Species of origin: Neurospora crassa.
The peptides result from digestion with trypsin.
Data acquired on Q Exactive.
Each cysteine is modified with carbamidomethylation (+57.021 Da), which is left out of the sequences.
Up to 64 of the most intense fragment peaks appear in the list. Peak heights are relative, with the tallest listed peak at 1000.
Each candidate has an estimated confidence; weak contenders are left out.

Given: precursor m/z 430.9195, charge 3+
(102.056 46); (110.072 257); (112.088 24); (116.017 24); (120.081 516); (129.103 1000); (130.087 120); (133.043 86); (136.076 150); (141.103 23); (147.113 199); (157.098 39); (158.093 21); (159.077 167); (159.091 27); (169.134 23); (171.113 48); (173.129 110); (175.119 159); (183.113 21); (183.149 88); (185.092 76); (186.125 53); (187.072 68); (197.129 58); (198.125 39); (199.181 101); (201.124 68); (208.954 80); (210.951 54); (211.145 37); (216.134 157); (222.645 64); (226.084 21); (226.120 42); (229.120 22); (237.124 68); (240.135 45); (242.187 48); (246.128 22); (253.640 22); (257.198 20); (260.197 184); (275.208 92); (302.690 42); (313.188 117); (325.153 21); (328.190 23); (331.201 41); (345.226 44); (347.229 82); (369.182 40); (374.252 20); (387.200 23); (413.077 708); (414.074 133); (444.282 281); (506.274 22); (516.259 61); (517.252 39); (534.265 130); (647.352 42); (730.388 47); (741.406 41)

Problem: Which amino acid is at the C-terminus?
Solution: L/I = leucine or isoleucine.

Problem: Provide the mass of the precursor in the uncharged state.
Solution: Take the m/z, subtract 1.00728, multiply what remains by 3, and you get 1289.737 Da.

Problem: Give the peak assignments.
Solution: y2 +KL at 260.197, y3 +S at 347.229, y4 +P at 444.282, y4^2 at 222.645, y9^3 at 331.201, b2 +KG at 186.125, b4 +NS at 387.200, b5 +F at 534.265, b6 +I at 647.352, y2-H2O at 242.187, b5-H2O at 516.259, b7-H2O at 730.388, a5 at 506.274, internal PSK at 313.188, imm. F at 120.081

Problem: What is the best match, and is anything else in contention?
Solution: KGNSFITVPSKL (very strong, 99%)